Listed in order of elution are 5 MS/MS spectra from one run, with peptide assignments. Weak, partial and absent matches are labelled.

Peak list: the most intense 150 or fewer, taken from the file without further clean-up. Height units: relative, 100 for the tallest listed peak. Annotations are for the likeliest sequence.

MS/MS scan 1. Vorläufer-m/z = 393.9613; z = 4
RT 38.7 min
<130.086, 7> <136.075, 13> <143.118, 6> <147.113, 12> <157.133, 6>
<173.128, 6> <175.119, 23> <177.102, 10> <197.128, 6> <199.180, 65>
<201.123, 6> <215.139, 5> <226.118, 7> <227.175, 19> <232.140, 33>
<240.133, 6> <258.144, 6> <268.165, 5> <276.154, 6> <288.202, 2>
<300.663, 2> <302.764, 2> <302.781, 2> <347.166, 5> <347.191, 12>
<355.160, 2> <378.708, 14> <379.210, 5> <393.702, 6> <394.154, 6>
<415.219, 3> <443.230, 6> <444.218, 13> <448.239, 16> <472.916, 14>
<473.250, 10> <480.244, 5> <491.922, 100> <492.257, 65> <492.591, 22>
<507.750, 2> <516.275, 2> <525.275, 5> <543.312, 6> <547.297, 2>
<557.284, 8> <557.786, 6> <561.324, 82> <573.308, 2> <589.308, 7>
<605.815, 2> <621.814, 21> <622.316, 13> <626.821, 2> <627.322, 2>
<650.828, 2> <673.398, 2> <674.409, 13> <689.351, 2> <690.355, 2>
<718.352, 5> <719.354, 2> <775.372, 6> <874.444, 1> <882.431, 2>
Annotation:
175.12 y1
232.14 y2
347.17 y3
444.22 y4
300.66 y5 2+
378.71 y7 2+
443.23 y8 2+
507.75 y9 2+
557.28 y10 2+
472.92 y12 3+
491.92 y13 3+
874.44 b8
626.82 y11-NH3 2+
379.21 y7 2+ iso1
473.25 y12 3+ iso1
492.26 y13 3+ iso1
492.59 y13 3+ iso2
557.79 y10 2+ iso1
627.32 y11-NH3 2+ iso1
Peptide: VGFRVEEGVRPDGR, 0.99
Modified residues: none; Theoretical neutral mass: 1571.8168 Da; Mass error: -0.5 ppm; Precursor neutral mass: 1571.816 Da; Residues whose order the peaks leave open: F3-R4

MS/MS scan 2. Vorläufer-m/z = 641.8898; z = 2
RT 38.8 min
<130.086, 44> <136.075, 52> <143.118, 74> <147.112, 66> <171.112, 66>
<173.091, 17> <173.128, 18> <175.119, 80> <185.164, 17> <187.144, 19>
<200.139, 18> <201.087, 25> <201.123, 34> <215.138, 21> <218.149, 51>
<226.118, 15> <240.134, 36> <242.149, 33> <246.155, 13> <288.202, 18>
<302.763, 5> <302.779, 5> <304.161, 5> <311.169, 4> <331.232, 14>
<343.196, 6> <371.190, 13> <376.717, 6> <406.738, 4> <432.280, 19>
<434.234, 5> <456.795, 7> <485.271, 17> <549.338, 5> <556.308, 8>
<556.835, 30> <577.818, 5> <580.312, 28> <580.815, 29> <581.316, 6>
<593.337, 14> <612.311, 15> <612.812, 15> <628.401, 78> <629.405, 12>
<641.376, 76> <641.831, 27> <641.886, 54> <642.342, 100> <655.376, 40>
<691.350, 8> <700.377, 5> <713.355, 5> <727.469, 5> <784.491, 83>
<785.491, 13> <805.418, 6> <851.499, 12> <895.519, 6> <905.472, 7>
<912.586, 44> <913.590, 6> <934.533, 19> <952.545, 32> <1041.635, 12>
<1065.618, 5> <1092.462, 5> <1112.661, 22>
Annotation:
147.11 y1
218.15 y2
331.23 y3
432.28 y4
628.40 y6
727.47 y7
784.49 y8
912.59 y9
456.80 y9 2+
1041.64 y10
1112.66 y11
556.84 y11 2+
171.11 b2
242.15 b3
371.19 b4
556.31 b6
655.38 b7
376.72 b8 2+
851.50 b9
952.55 b10
1065.62 b11
130.09 y1-NH3
200.14 y2-H2O
201.12 y2-NH3
934.53 b10-H2O
143.12 a2
343.20 a4
641.89 prec 2+
173.09 int. AE-CO
187.14 int. TI-CO
201.09 int. AE
215.14 int. TI
629.41 y6 iso1
785.49 y8 iso1
913.59 y9 iso1
Peptide: AVAEKGVPVTIAK, 0.99
Modified residues: none; Theoretical neutral mass: 1281.7656 Da; Mass error: -0.5 ppm; Precursor neutral mass: 1281.765 Da; Residues whose order the peaks leave open: A1-V2

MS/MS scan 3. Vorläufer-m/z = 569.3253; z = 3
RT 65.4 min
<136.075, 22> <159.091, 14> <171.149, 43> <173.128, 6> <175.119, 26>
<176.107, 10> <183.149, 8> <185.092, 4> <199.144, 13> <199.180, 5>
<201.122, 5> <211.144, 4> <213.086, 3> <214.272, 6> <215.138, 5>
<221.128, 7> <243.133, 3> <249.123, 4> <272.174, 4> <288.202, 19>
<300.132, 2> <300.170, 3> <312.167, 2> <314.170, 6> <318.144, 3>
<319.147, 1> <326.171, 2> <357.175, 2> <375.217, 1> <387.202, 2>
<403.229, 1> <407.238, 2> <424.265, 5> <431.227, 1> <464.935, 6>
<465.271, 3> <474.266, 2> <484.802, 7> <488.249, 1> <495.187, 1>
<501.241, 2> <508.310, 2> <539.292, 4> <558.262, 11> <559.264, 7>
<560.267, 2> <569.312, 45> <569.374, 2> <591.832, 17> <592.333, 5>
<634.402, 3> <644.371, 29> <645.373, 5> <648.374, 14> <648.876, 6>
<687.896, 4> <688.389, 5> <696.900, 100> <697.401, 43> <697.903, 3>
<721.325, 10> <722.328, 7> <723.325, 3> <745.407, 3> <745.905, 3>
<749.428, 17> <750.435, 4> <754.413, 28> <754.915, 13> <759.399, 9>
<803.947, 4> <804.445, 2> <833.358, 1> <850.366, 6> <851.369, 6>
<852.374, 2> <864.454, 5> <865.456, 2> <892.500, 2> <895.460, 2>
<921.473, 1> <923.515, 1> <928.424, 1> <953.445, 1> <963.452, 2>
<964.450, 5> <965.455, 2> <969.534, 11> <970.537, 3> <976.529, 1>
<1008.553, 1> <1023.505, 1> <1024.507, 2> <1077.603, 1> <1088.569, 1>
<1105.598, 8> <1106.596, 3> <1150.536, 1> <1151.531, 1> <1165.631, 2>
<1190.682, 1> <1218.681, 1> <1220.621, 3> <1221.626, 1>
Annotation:
175.12 y1
288.20 y2
474.27 y4
644.37 y6
759.40 y7
969.53 y9
591.83 y11 2+
648.37 y12 2+
696.90 y13 2+
464.94 y13 3+
754.41 y14 2+
803.95 y15 2+
199.14 b2
314.17 b3
1165.63 y11-NH3
687.90 y13-H2O 2+
688.39 y13-NH3 2+
745.41 y14-H2O 2+
745.91 y14-NH3 2+
171.15 a2
183.15 int. PL-CO
185.09 int. DP-CO
211.14 int. PL
213.09 int. DP
215.14 int. EI-CO
243.13 int. EI
326.17 int. DPL
357.18 int. GLGE
424.27 int. PLGR
634.40 int. PLGRPI
465.27 y13 3+ iso1
592.33 y11 2+ iso1
645.37 y6 iso1
648.88 y12 2+ iso1
697.40 y13 2+ iso1
697.90 y13 2+ iso2
754.92 y14 2+ iso1
804.45 y15 2+ iso1
970.54 y9 iso1
Peptide: VVDPLGRPIDGLGEIR, 0.99
Modified residues: none; Theoretical neutral mass: 1704.9523 Da; Mass error: +1.1 ppm; Precursor neutral mass: 1704.954 Da; Residues whose order the peaks leave open: G6-R7, P8-I9, G11-L12, G13-E14

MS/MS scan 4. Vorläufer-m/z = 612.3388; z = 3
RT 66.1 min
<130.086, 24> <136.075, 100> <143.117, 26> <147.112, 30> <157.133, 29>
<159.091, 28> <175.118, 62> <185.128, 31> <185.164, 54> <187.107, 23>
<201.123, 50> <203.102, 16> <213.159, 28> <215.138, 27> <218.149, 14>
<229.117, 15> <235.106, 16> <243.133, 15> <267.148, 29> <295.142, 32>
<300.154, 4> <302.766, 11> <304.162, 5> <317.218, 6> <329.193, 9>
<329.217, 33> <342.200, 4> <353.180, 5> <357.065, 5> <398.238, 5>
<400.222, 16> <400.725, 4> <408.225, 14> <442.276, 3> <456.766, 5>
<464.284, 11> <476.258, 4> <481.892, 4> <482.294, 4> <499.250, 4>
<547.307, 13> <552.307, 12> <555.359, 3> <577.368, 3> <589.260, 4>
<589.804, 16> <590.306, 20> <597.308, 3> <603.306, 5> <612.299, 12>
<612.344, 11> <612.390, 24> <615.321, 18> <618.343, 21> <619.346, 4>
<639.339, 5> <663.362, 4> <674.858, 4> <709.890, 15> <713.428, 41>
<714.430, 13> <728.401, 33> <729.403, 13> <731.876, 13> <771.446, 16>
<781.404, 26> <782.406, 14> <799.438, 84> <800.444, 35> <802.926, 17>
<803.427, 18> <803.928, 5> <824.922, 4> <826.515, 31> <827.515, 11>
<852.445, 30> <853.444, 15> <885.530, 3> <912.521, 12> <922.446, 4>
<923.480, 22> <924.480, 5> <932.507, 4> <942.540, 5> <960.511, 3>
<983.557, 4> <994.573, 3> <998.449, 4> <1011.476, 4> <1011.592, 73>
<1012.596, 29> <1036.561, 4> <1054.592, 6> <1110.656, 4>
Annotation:
147.11 y1
218.15 y2
317.22 y3
547.31 y5
618.34 y6
781.40 y7
852.45 y8
923.48 y9
1036.56 y10
615.32 b6
728.40 b7
799.44 b8
400.22 b8 2+
912.52 b9
456.77 b9 2+
983.56 b10
1054.59 b11
130.09 y1-NH3
201.12 y2-NH3
597.31 b6-H2O
771.45 a8
300.15 int. EVA
136.08 immonium Y
400.73 b8 2+ iso1
619.35 y6 iso1
729.40 b7 iso1
782.41 y7 iso1
800.44 b8 iso1
853.44 y8 iso1
924.48 y9 iso1
Peptide: NRVTGSLALAAYATEVAK, 0.99
Modified residues: none; Theoretical neutral mass: 1833.9949 Da; Mass error: -0.2 ppm; Precursor neutral mass: 1833.995 Da; Residues whose order the peaks leave open: N1-S6, T14-E15

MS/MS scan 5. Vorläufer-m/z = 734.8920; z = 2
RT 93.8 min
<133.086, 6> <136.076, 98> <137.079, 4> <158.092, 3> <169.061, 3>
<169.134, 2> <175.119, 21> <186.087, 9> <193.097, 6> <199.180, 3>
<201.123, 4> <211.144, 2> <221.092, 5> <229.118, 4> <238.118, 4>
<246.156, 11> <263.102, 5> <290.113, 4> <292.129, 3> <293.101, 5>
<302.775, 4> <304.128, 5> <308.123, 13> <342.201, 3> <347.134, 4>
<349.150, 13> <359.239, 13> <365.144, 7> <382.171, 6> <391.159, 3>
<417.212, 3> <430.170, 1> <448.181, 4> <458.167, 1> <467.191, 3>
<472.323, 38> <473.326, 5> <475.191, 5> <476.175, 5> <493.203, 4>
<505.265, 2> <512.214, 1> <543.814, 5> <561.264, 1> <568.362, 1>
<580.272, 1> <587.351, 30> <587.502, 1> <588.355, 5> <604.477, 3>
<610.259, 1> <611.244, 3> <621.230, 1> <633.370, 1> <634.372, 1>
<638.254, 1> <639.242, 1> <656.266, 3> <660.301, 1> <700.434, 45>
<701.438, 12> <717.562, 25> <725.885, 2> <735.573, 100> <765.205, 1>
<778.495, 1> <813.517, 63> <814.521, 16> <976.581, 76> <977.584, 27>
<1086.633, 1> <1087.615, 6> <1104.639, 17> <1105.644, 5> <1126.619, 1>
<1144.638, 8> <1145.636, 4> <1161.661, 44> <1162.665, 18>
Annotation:
175.12 y1
246.16 y2
359.24 y3
472.32 y4
587.35 y5
700.43 y6
813.52 y7
976.58 y8
1104.64 y9
1161.66 y10
308.12 b3
365.14 b4
493.20 b5
656.27 b6
158.09 y1-NH3
1086.63 y9-H2O
1087.62 y9-NH3
543.81 y9-H2O 2+
1144.64 y10-NH3
290.11 b3-H2O
347.13 b4-H2O
475.19 b5-H2O
476.18 b5-NH3
638.25 b6-H2O
639.24 b6-NH3
725.89 prec-H2O 2+
186.09 int. GQ
193.10 int. GY-CO
201.12 int. LD-CO
221.09 int. GY
229.12 int. LD
292.13 int. QY
342.20 int. LLD
349.15 int. YGQ
505.27 int. YLLD
512.21 int. YGQY
136.08 immonium Y
137.08 immonium Y iso1
473.33 y4 iso1
588.36 y5 iso1
701.44 y6 iso1
814.52 y7 iso1
977.58 y8 iso1
1105.64 y9 iso1
1145.64 y10-NH3 iso1
1162.67 y10 iso1
Peptide: SGYGQYLLDLLAR, 0.50; else SGYGQYLLDILAR, 0.50
The sequence fits with Ile and with Leu.
Precursor neutral mass: 1467.769 Da

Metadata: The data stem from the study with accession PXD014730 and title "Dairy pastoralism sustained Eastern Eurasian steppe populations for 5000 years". Recorded for this sample: organism: Homo sapiens (ancient); material: dental calculus; extract: demineralized, SP3 protein extraction. Digest: trypsin. The mass spectrometer was Q Exactive.